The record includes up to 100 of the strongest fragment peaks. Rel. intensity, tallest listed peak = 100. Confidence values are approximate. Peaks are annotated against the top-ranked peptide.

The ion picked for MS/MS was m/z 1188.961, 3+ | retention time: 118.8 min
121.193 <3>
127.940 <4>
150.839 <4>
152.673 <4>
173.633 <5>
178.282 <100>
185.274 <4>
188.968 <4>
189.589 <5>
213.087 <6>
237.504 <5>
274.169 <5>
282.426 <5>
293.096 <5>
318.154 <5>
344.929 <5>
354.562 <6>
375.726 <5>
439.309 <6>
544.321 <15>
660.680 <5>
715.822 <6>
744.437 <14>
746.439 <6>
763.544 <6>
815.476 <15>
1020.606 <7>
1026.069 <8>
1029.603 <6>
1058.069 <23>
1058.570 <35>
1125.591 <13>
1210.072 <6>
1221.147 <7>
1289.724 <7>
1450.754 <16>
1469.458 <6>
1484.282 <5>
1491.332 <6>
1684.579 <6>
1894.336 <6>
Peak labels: y(6)+ 544.321; y(8)+ +SI 744.437; y(9)+ +A 815.476; y(11)+ +TL 1029.603; y(13)+ +LM[Oxidation] 1289.724; y(21)++ 1058.069; b(10)+ 1125.591; b(13)+ +PDI 1450.754; y(21)-CH4SO++ 1026.069; y(21)++ isotope 1058.570
Likeliest peptide: QKIEEAQLANPDIPLGPAENFLM[Oxidation]TLASIGGLAAR
Reliability: tentative

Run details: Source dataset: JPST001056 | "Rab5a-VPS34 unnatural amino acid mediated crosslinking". The material is from Homo sapiens. Experimental condition: material: SDS-PAGE gel band of crosslinked product (~126 kDa); treatment: crosslinking with Rab5a(Q79L)-GTP carrying BrCO6K at position 84; crosslinking partner: VPS34 complex II. The enzyme used for digestion was trypsin. Measurements were performed with Orbitrap Fusion Lumos as the instrument.